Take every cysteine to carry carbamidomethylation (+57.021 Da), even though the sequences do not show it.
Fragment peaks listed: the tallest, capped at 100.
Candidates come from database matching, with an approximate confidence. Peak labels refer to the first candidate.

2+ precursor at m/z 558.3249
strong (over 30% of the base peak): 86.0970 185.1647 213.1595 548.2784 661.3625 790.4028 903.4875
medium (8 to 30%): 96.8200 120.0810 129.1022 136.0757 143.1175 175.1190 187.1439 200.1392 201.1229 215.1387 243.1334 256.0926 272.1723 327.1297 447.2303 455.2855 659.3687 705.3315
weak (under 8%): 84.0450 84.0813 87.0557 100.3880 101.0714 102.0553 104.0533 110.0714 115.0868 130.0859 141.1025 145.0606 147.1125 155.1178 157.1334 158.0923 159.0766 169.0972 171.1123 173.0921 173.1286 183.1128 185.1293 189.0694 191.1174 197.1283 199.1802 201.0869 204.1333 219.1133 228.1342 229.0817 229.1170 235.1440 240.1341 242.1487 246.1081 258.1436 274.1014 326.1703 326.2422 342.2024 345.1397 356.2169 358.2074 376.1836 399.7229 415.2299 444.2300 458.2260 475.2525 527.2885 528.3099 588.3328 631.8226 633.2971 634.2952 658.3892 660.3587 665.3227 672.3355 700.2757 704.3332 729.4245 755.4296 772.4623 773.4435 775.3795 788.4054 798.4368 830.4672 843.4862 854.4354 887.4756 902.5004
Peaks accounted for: y1 +R 175.1190, y4 +GQS 447.2303, y5 +T 548.2784, y6 +I 661.3625, y7 +E 790.4028, y8 +L 903.4875, b2 +LV 213.1595, b3 +L 326.2422, b4 +E 455.2855, y1-NH3 158.0923, a2 185.1647, int(TG) 159.0766, int(IT-CO) 187.1439, int(IT-H2O) 197.1283, int(IT) 215.1387, int(LE) 243.1334, int(VLE) 342.2024, int(LEI) 356.2169, Imm-E-H2O 84.0450, Imm-L/I 86.0970, Imm-Q 101.0714, Imm-E 102.0553
Hits:
  LVLEITGQSR (99%)
Mods: none
Molecular formula: C48H86N14O16
Calculated monoisotopic mass: 1114.6346 Da
Error: +0.6 ppm
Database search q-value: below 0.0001
Neutral mass: 1114.635 Da

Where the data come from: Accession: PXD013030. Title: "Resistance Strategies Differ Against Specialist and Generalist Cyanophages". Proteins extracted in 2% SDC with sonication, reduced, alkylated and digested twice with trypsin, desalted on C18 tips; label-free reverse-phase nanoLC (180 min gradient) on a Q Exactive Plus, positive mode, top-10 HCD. Experimental condition: organism: Synechococcus; treatment: cyanophage infection. Proteolytic enzyme: trypsin. Precursor fragmentation: HCD.